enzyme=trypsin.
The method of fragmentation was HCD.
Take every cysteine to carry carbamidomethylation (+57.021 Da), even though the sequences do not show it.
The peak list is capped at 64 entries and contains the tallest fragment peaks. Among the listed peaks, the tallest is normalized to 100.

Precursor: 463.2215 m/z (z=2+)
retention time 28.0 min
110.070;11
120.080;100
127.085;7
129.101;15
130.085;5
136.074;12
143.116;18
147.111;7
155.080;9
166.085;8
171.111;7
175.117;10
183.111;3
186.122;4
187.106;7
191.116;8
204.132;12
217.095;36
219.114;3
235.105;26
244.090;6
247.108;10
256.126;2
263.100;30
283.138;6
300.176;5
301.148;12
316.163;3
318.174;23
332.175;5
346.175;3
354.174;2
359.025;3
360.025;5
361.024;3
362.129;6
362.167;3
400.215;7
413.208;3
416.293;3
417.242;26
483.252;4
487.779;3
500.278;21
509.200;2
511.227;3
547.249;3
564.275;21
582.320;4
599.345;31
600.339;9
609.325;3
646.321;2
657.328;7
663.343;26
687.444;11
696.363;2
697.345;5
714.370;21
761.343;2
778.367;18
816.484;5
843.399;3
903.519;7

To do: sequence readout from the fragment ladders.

The 2+ precursor at m/z 463.2215 corresponds to a neutral mass of 924.428 Da.

y ladder as read from the C-terminus, with water plus a proton (19.018) as the base:
y1 147.111: +128.093 = K
y2 204.132: +57.021 = G
y3 318.174: +114.042 = N
y4 417.242: +99.068 = V
y5 564.275: +147.033 = M(+15.99)
y6 663.343: +99.068 = V
y7 778.367: +115.024 = D
Subtract the last y ion from the whole peptide (MH+): 147.07 = F

b-ion series, N-terminus onward, starting at 1.007 (a proton):
b2 263.100: +262.093 = a gap that fits D + F, or M + M (order open)
b3 362.167: +99.067 = V
b4 509.200: +147.033 = M(+15.99)

Match: FDVM(+15.99)VNGK, calculated mass 924.438 Da.

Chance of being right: 99%
Interpreted peaks: F immonium (120.080); y1-H2O (129.101); y1-NH3 (130.085); y1 (147.111); y2-H2O (186.122); y2-NH3 (187.106); y2 (204.132); internal VM(+15.99)-CO (219.114); a2 (235.105); internal VM(+15.99) (247.108); b2 (263.100); y6-CH4SO++ (300.176); y3-NH3 (301.148); y3 (318.174); y6++ (332.175); internal VM(+15.99)V (346.175); b3 (362.167); y4-NH3 (400.215); y4 (417.242); y5-CH4SO (500.278); b4 (509.200); y5-NH3 (547.249); y5 (564.275); y6-CH4SO (599.345); y6-NH3 (646.321); y6 (663.343); y7-CH4SO (714.370); y7-NH3 (761.343); y7 (778.367)